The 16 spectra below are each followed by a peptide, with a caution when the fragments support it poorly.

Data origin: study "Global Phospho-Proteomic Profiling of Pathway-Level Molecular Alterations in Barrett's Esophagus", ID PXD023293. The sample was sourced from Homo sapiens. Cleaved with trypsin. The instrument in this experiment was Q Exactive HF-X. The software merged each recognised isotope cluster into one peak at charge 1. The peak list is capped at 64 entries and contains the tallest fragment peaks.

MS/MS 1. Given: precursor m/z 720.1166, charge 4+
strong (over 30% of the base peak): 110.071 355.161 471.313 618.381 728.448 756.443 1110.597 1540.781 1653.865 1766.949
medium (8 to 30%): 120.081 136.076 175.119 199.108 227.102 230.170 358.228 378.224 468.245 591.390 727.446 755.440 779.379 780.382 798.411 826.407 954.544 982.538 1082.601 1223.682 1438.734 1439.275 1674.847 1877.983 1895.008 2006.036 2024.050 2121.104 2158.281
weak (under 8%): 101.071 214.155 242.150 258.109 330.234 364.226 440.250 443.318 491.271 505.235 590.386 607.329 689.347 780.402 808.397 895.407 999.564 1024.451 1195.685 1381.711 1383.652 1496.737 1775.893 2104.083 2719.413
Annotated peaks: immonium H (110.07), immonium Y (136.08), y(1) (175.12), tag ion (230.17), y(5) (505.24), b(4) (689.35), y(12)-18^2 (780.40), a(5) (798.41), b(5)-18 (808.40), b(5) (826.41), y(13) (1674.85), y(14) (1775.89)
Candidates, best first:
* (tmt)-IC(cam)AN(deam)HYITPMMELK(tmt)PNAGSDR: 0.70

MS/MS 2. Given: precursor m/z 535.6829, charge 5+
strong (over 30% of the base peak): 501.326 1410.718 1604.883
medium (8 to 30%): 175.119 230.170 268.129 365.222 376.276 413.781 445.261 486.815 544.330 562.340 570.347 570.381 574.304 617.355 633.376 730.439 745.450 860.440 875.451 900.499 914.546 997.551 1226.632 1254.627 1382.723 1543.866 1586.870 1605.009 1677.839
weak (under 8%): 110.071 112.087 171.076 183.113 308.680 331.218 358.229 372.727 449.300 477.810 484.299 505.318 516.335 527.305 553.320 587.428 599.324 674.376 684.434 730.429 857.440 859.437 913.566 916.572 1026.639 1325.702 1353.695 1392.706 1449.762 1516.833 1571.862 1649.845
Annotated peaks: immonium R-17 (112.09), tag ion (230.17), int GPP(ox) (268.13), y(4)-17^2 (308.68), y(1) (376.28), y(2) (505.32), y(3)-18 (544.33), y(3) (562.34), b(4) (574.30), y(4) (633.38), y(5) (730.43), y(16)^2 (860.44), y(7) (900.50), y(8) (997.55), a(11) (1226.63), b(11) (1254.63), a(12) (1325.70), b(12) (1353.70), a(13) (1382.72), b(13)-18 (1392.71), b(13) (1410.72), a(16) (1649.85), b(16) (1677.84)
Candidates, best first:
* (tmt)-GETGPAGRP(ox)GEVGPP(ox)GPP(ox)GPAGEK(tmt): 0.65

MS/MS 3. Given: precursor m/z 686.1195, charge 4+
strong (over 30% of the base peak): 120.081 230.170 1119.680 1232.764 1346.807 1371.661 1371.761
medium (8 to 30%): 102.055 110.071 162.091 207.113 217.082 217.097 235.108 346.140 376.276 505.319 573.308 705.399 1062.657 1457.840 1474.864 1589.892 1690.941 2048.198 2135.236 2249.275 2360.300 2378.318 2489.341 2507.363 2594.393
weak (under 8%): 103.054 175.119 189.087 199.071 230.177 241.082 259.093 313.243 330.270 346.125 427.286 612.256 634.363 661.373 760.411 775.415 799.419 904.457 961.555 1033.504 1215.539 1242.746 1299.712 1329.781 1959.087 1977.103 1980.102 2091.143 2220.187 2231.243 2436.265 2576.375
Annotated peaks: immonium E (102.06), immonium F (120.08), int SE-28 (189.09), int SE-18 (199.07), a(2) (207.11), int SE (217.08), b(2)-18 (217.10), tag ion (230.17), b(2) (235.11), int EE-18 (241.08), int EE (259.09), int SEE (346.13), b(3)-18 (346.14), y(1) (376.28), y(2) (505.32), y(3) (634.36), int SK(tmt)TD (661.37), y(4) (705.40), y(5) (1062.66), y(6) (1119.68), y(7) (1232.76), y(8)-17 (1329.78), y(8) (1346.81), y(9)-17 (1457.84), y(9) (1474.86), y(10) (1589.89), y(11) (1690.94), y(12) (2048.20), y(13) (2135.24), y(14) (2249.28), y(15)-18 (2360.30), y(15) (2378.32), y(16)-18 (2489.34), y(16) (2507.36), y(17)-18 (2576.38), y(17) (2594.39)
Candidates, best first:
* FSEENSK(tmt)TDQNLGK(tmt)AEEK(tmt): 0.99
Protein: Serine protease inhibitor Kazal-type 5 (SPINK5, Q9NQ38)

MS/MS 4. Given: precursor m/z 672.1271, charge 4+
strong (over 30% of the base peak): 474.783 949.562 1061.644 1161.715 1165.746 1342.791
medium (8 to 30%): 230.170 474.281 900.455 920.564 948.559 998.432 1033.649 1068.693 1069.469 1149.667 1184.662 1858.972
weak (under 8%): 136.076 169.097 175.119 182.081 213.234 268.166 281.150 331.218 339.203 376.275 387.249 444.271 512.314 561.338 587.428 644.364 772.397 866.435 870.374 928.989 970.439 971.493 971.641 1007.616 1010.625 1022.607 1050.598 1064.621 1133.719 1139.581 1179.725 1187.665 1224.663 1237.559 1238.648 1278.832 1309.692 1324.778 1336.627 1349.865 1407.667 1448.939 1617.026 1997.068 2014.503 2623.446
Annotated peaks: tag ion (230.17), int PAV (268.17), int APAV (339.20), y(1) (376.28), b(3)-98 (512.31), b(5)-98 (772.40), b(5) (870.37), b(6)-98 (900.46), a(6) (970.44), b(7)-98 (971.49), y(4) (971.64), b(6) (998.43), y(5) (1068.69), b(7) (1069.47), b(9)-98 (1139.58), y(6) (1165.75), b(9) (1237.56), b(10)-98 (1238.65), y(7) (1278.83), b(11)-98 (1309.69), b(10) (1336.63), y(8) (1349.87), b(11) (1407.67), y(9) (1448.94), y(11) (1617.03)
Candidates, best first:
* (tmt)-RGS(ph)MEQAPAVALPPTHK(tmt)K(tmt): 0.60

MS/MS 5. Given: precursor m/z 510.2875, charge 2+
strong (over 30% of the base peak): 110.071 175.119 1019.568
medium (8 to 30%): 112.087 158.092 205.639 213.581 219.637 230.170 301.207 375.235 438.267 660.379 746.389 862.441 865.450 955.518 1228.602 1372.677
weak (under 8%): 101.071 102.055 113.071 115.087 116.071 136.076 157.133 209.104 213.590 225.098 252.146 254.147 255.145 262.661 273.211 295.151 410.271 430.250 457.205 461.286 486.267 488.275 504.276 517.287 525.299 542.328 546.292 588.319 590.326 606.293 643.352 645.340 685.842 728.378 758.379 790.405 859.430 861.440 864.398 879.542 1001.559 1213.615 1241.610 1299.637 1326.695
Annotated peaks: immonium R-17 (112.09), y(1)-17 (158.09), y(1) (175.12), tag ion (230.17), a(1) (273.21), b(1) (301.21), y(3) (375.24), b(2) (430.25), y(5)-17 (486.27), b(3) (517.29), b(4) (588.32), y(6) (590.33), b(5) (645.34), b(6)-18 (728.38), b(6) (746.39), parent (1019.57)
Candidates, best first:
* (tmt)-AQ(deam)SAGTVR: 0.99
Protein: Calpastatin (CAST, P20810)

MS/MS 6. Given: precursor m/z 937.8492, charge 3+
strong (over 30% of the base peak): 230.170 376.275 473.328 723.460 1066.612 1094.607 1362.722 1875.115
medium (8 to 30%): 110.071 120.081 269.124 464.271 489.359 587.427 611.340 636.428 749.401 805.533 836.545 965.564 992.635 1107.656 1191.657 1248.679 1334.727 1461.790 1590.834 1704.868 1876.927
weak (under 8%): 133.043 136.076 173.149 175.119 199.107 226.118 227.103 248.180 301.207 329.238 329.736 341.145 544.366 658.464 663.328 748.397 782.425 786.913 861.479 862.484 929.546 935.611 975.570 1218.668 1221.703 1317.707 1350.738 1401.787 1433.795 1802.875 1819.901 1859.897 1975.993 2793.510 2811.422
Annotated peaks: immonium F (120.08), immonium C(cam) (133.04), int EP-28 (199.11), int EP (227.10), tag ion (230.17), int PGN (269.12), b(2)^2 (329.74), y(1) (376.28), y(2) (489.36), b(1) (587.43), y(3) (636.43), b(2) (658.46), y(4) (723.46), y(12)^2 (782.43), b(10)-18^2 (786.91), b(3) (805.53), y(5) (836.55), y(6) (935.61), b(4) (965.56), y(7) (992.64), a(5) (1066.61), b(5) (1094.61), y(8) (1107.66), b(6) (1191.66), y(9) (1221.70), b(7) (1248.68), a(8) (1334.73), y(10) (1350.74), b(8) (1362.72), a(9) (1433.80), b(9) (1461.79), b(10) (1590.83), b(11) (1704.87), b(12)-17 (1802.88), b(12) (1819.90), b(13)-17 (1859.90), b(13) (1876.93), b(14) (1975.99)
Candidates, best first:
* (tmt)-K(tmt)AFC(cam)EPGNVENN(deam)GVLSFIK(tmt): 0.99
Protein: Tyrosine--tRNA ligase, cytoplasmic (YARS1, P54577)

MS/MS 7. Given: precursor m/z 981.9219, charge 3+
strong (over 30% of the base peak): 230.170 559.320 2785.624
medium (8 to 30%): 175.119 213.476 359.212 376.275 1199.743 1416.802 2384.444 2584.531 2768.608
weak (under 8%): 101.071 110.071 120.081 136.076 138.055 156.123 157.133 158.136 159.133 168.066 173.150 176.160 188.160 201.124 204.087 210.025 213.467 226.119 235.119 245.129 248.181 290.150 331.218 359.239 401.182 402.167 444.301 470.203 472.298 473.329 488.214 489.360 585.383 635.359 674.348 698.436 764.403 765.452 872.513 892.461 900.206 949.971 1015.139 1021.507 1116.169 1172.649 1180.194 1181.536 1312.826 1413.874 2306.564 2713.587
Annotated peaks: immonium Q (101.07), y(1) (175.12), tag ion (230.17), a(1) (331.22), b(1) (359.21), y(3) (359.24), a(2) (444.30), b(2) (472.30), y(5) (559.32), b(3) (585.38), y(6) (674.35), b(8)-18^2 (698.44), y(12)^2 (765.45), y(14)^2 (872.51), b(6) (1199.74), b(7) (1312.83), b(8) (1413.87), y(11) (1416.80), b(15) (2384.44), b(17) (2584.53)
Candidates, best first:
* (tmt)-ELIQK(tmt)ELTIGSK(tmt)LQDAEIAR with an M+1 precursor: 0.99
Protein: Protein S100-A6 (S100A6, P06703)

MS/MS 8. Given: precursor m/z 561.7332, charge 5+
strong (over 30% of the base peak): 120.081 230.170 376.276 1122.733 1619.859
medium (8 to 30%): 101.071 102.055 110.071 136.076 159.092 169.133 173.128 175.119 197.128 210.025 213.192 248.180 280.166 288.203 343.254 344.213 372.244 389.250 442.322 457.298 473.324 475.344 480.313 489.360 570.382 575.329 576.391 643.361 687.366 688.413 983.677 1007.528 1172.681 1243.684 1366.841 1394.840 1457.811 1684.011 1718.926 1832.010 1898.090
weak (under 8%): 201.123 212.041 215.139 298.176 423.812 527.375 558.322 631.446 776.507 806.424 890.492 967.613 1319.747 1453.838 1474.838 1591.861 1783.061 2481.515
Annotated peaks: immonium E (102.06), immonium F (120.08), immonium W (159.09), tag ion (230.17), int PVT-18 (280.17), int PVT (298.18), b(2) (372.24), y(1) (376.28), y(2) (475.34), b(3) (558.32), y(3) (576.39), b(4) (687.37), y(5) (776.51), b(7) (1172.68), b(8) (1319.75), a(11) (1591.86), b(11) (1619.86), b(12) (1718.93), b(13) (1832.01)
Candidates, best first:
* (tmt)-AAWEAGK(tmt)FGNEVIPVTVTVK(tmt) with an M+1 precursor: 0.99
Protein: Acetyl-CoA acetyltransferase, mitochondrial (ACAT1, P24752)

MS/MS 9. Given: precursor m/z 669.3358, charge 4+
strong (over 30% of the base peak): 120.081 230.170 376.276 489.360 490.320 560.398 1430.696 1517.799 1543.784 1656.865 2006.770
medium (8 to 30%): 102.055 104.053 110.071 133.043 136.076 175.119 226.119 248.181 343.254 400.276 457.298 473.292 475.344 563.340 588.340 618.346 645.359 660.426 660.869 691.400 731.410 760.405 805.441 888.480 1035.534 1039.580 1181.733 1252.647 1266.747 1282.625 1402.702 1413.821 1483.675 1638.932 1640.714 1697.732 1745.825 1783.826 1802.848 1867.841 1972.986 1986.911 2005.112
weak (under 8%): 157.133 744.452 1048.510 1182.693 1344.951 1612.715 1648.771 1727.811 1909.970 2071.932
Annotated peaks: immonium M (104.05), immonium F (120.08), int GPA (226.12), tag ion (230.17), y(1) (376.28), b(2) (400.28), b(3) (457.30), y(2)-17 (473.29), y(2) (490.32), b(4) (588.34), b(5) (645.36), y(4) (660.43), a(15) (1612.72), b(15) (1640.71), y(14) (1648.77), b(16) (1697.73), y(15)-18 (1727.81), y(15) (1745.83), y(16) (1802.85), b(18) (1867.84), b(20) (2071.93)
Candidates, best first:
* (tmt)-GIGMGNIGPAGMGMEGIGFGINK(tmt) and a calcium ion in place of two protons (+37.947 Da), position not fixed by the fragments: 0.90
Protein: Heterogeneous nuclear ribonucleoprotein M (HNRNPM, P52272)

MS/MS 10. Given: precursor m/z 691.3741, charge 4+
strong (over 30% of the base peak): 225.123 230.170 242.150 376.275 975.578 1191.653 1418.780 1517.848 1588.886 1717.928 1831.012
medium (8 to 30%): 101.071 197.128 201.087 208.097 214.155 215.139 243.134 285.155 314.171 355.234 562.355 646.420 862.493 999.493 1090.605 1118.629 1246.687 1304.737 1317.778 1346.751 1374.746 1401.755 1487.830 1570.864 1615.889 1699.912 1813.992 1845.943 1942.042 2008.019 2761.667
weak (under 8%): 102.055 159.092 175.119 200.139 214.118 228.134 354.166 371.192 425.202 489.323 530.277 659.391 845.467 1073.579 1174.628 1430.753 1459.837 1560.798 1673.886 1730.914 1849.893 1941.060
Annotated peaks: immonium Q (101.07), immonium E (102.06), immonium W (159.09), tag ion (230.17), y(1) (376.28), y(2) (562.36), b(5) (1118.63), b(6) (1246.69), a(7) (1346.75), b(7) (1374.75), a(8) (1459.84), b(8) (1487.83), b(9) (1615.89), b(10) (1730.91), b(11) (1845.94)
Candidates, best first:
* (tmt)-LEC(cam)EK(tmt)QQIQN(deam)DLNQWK(tmt): 0.80
* (tmt)-LEC(cam)EK(tmt)QQIQNDLN(deam)QWK(tmt): 0.05
The peaks do not settle the modification site.
Protein: Desmoplakin (DSP, P15924)

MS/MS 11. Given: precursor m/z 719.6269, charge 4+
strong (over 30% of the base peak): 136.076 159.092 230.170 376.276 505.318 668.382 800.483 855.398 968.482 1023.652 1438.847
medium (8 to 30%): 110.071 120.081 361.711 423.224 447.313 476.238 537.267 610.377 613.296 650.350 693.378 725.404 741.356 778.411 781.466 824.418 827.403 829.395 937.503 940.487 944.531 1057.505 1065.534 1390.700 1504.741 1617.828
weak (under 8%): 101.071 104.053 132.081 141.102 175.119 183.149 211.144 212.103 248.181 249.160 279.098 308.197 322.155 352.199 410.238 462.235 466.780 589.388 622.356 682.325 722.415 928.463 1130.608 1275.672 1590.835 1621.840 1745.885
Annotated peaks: immonium Q (101.07), immonium M (104.05), immonium H (110.07), immonium Y (136.08), immonium W (159.09), int IP-28 (183.15), int IP (211.14), tag ion (230.17), int IPP (308.20), y(1) (376.28), int PPLN(deam) (423.22), b(2) (476.24), y(2) (505.32), int PPLN(deam)N (537.27), b(3) (613.30), int PPLN(deam)NL (650.35), y(3) (668.38), b(4) (741.36), y(4) (781.47), a(5) (827.40), b(5) (855.40), a(6) (940.49), y(5) (944.53), b(6) (968.48), b(7) (1065.53), y(6) (1130.61), b(9) (1275.67), b(10) (1390.70), b(11) (1504.74), b(12) (1617.83), b(13) (1745.89)
Candidates, best first:
* (tmt)-MDHQNIPPLN(deam)NLQWYIYEK(tmt): 0.85
* (tmt)-MDHQNIPPLNN(deam)LQWYIYEK(tmt): 0.10
The peaks do not settle the modification site.
Protein: Gastrokine-2 (GKN2, Q86XP6)

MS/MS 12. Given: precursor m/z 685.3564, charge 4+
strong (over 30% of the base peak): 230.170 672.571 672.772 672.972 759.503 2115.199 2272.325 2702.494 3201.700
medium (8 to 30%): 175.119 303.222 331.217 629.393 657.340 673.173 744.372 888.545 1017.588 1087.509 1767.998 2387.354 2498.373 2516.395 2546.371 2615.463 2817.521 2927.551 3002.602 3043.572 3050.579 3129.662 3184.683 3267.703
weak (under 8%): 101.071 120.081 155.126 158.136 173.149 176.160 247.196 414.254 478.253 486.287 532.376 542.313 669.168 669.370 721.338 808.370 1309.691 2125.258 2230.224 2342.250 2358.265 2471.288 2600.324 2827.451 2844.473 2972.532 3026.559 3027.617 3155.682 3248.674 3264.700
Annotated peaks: no assignments
Candidates, best first: no peptide assigned

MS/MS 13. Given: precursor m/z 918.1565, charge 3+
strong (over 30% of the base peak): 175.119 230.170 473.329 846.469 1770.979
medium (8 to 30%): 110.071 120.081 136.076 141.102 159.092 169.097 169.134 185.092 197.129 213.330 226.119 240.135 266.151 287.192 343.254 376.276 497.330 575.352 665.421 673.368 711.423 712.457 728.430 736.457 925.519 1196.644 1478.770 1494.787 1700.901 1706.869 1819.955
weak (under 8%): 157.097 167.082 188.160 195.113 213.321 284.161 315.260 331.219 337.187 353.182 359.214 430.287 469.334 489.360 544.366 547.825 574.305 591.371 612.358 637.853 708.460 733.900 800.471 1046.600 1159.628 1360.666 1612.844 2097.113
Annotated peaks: immonium F (120.08), immonium Y (136.08), y(1) (175.12), y(3)^2 (195.11), tag ion (230.17), b(1) (287.19), b(4) (574.31), b(8)^2 (637.85), y(10) (1046.60), y(14) (1478.77), b(10) (1494.79), b(12) (1706.87), b(13) (1819.96)
Candidates, best first:
* (tmt)-GATDIDK(tmt)N(deam)GYPDLIVGAFGVDR: 0.75

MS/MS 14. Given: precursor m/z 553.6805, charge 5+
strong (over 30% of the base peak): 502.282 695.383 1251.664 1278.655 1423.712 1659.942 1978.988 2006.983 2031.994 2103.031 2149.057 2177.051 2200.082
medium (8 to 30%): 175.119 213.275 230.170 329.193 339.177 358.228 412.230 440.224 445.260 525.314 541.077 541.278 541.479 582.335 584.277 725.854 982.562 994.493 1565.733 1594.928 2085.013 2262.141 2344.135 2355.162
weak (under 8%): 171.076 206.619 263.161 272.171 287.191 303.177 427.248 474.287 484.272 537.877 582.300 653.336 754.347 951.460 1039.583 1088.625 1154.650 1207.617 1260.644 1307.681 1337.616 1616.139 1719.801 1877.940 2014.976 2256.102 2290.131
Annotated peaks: no assignments
Candidates, best first: no peptide assigned

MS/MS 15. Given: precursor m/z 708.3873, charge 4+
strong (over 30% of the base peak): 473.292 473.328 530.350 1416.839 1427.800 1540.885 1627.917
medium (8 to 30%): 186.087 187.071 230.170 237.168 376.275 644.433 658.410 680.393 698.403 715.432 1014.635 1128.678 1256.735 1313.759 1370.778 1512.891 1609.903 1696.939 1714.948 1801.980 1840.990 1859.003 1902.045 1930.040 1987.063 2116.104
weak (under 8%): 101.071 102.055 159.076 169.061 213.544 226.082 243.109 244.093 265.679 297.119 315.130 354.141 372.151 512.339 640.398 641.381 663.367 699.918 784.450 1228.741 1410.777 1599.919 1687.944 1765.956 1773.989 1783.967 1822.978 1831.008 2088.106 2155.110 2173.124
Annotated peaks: immonium Q (101.07), immonium E (102.06), int GE-28 (159.08), int GE-18 (169.06), int QG (186.09), int GE (187.07), int GEG-18 (226.08), tag ion (230.17), y(2)^2 (237.17), int NQ (243.11), int GEG (244.09), y(3)^2 (265.68), int EGQ-18 (297.12), int EGQ (315.13), int GEGQ (372.15), y(1) (376.28), b(2) (473.29), y(2) (473.33), y(3)-18 (512.34), y(3) (530.35), y(4)-18 (640.40), y(4)-17 (641.38), y(4) (658.41), y(5)-17 (698.40), y(5) (715.43), int PSK(tmt)NQ (784.45), b(5) (1014.64), b(6) (1128.68), a(7) (1228.74), b(7) (1256.74), b(8) (1313.76), b(9) (1370.78), b(10)-17 (1410.78), b(10) (1427.80), a(11) (1512.89), b(11) (1540.89), a(12) (1599.92), b(12)-18 (1609.90), b(12) (1627.92), b(13)-18 (1696.94), b(13) (1714.95), a(14) (1773.99), b(14)-18 (1783.97), b(14) (1801.98), a(15) (1831.01), b(15)-18 (1840.99), b(15) (1859.00), a(16) (1902.05), b(16) (1930.04), b(17) (1987.06), a(18) (2088.11), b(18) (2116.10), b(19)-18 (2155.11), b(19) (2173.12)
Candidates, best first:
* K(tmt)DPSK(tmt)NQGGGLSSSGAGEGQGPK(tmt): 0.99
Protein: Bifunctional glutamate/proline--tRNA ligase (EPRS1, P07814)

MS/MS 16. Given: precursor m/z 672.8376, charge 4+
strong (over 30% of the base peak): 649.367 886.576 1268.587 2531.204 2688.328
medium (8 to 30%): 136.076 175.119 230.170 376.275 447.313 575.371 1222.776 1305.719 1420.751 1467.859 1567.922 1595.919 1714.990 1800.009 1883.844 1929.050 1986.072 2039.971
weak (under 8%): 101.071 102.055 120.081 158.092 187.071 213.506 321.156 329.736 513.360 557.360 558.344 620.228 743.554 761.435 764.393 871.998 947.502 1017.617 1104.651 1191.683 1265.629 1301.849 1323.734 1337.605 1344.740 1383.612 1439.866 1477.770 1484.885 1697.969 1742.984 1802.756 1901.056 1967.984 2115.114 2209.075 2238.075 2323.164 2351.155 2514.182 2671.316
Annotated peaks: immonium Y (136.08), y(1)-17 (158.09), y(1) (175.12), tag ion (230.17), y(2)-17 (321.16), b(2)^2 (329.74), y(5) (649.37), a(3) (743.55), y(6) (764.39), b(4) (886.58), b(5) (1017.62), b(6) (1104.65), b(7) (1191.68), y(10) (1268.59), b(8) (1305.72), y(11) (1383.61), b(9) (1420.75), b(10) (1477.77), y(15) (1802.76), b(14) (2039.97), b(16) (2238.08), a(17) (2323.16), b(17) (2351.16), parent (2688.33)
Candidates, best first:
* (tmt)-AK(tmt)IDMSSNN(deam)GC(cam)MRDPTLYR: 0.99
Protein: Bifunctional glutamate/proline--tRNA ligase (EPRS1, P07814)